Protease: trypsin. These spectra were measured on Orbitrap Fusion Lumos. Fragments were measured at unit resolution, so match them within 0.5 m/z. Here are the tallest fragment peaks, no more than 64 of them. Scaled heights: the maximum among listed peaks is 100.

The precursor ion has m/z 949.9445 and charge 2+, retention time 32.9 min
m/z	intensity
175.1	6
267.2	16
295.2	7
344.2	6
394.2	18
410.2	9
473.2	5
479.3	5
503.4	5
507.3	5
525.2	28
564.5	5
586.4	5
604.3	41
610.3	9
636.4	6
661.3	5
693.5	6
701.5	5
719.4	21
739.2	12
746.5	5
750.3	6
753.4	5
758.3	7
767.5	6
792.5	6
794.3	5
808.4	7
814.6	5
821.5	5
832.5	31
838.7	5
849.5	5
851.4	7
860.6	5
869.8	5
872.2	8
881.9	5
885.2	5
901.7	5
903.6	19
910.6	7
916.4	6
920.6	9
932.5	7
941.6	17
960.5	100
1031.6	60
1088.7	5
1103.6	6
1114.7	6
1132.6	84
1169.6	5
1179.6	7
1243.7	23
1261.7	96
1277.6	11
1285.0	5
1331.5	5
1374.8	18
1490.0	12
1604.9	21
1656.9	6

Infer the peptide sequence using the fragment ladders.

The neutral mass calculated from the precursor m/z 949.9445 and charge 2+ is 1897.874 Da.

y-ion series, C-terminus onward, starting at 19.018 (water plus a proton):
y1 175.1: +156.1 = R
y(n) 503.4: +328.3 = residues left unassigned
y(n) 604.3: +100.9 = T
y(n) 719.4: +115.1 = D
y(n) 832.5: +113.1 = L/I
y(n) 903.6: +71.1 = A
y(n) 960.5: +56.9 = G
y(n) 1031.6: +71.1 = A
y(n) 1132.6: +101.0 = T
y(n) 1261.7: +129.1 = E
y(n) 1374.8: +113.1 = L/I
y(n) 1490.0: +115.2 = D
y(n) 1604.9: +114.9 = D
Final y -> MH+: 294.0 = a mass that would fit F + F, or F + M(+15.99), or M + Y, or M(+15.99) + M(+15.99)

b fragments, read from the N-terminus, starting with one proton (1.007):
b2 295.2: +294.2 = a mass that would fit F + F, or F + M(+15.99), or M + Y, or M(+15.99) + M(+15.99)
b3 410.2: +115.0 = D
b4 525.2: +115.0 = D

These steps get as far as [294.2 Da]DDLETAGALDT[328.3 Da]R, leaving the gaps open. Read L as L or I.

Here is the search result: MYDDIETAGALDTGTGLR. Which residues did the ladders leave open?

MY weighs 294.104, for the gap of 294.2.
GTGL weighs 328.175, for the gap of 328.3.
Calculated mass 1897.873 Da; observed 1897.874 Da.

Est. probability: 0.99
What each peak is:
  175.1 y(1)
  503.4 y(5)
  604.3 y(6)
  719.4 y(7)
  832.5 y(8)
  903.6 y(9)
  960.5 y(10)
  1031.6 y(11)
  1132.6 y(12)
  1261.7 y(13)
  1374.8 y(14)
  1490.0 y(15)
  1604.9 y(16)
  295.2 b(2)
  410.2 b(3)
  525.2 b(4)
  586.4 y(6)-18
  701.5 y(7)-18
  814.6 y(8)-18
  1114.7 y(12)-18
  1243.7 y(13)-18
  507.3 b(4)-18
  750.3 b(6)-17
  851.4 b(7)-17
  1277.6 b(12)-18
  267.2 a(2)
  610.3 a(5)
  739.2 a(6)